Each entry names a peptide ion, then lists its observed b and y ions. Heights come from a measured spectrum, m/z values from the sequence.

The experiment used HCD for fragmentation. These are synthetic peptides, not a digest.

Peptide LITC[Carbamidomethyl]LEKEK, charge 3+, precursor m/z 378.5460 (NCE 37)
147.113[100] (y1),
276.155[40] (y2),
403.707[16] (y6^2+),
404.250[71] (y3),
533.293[66] (y4),
646.377[66] (y5),
806.408[37] (y6),
907.455[25] (y7)

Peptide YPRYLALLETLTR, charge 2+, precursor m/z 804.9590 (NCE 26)
175.119[61] (y1),
417.224[17] (b3),
490.298[100] (y4),
619.341[13] (y5),
674.901[89] (y11^2+),
717.903[13] (b12^2+),
723.427[15] (y12^2+),
1119.620[65] (b9),
1192.694[19] (y10),
1434.799[17] (b12)

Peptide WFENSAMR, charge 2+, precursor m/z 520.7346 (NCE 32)
175.119[15] (y1),
289.639[1] (y5^2+),
306.159[67] (y2),
334.155[12] (b2),
354.161[1] (y6^2+),
377.197[11] (y3),
427.695[1] (y7^2+),
463.198[3] (b3),
464.229[16] (y4),
577.241[1] (b4),
578.271[44] (y5),
664.273[1] (b5),
707.314[100] (y6),
854.383[68] (y7)

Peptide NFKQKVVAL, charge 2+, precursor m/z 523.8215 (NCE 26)
132.102[28] (y1),
203.139[100] (y2),
262.119[49] (b2),
302.207[21] (y3),
323.687[1] (b5^2+),
373.221[14] (b6^2+),
390.214[8] (b3),
393.266[42] (y7^2+),
422.756[81] (b7^2+),
458.274[89] (b8^2+),
466.800[44] (y8^2+),
518.272[13] (b4),
529.371[16] (y5),
646.367[18] (b5),
657.429[44] (y6),
745.436[51] (b6),
785.524[81] (y7),
844.504[69] (b7),
915.541[11] (b8),
932.593[3] (y8)

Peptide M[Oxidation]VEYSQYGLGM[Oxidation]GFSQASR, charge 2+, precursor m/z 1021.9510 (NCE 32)
175.119[22] (y1),
247.111[100] (b2),
262.151[18] (y2),
333.188[18] (y3),
376.154[99] (b3),
461.247[7] (y4),
539.217[15] (b4),
548.279[36] (y5),
695.347[5] (y6),
752.369[45] (y7),
899.404[6] (y8),
956.425[63] (y9),
1069.510[23] (y10),
1126.531[64] (y11),
1289.594[41] (y12),
1417.653[16] (y13),
1504.685[31] (y14),
1667.748[7] (y15),
1796.791[6] (y16)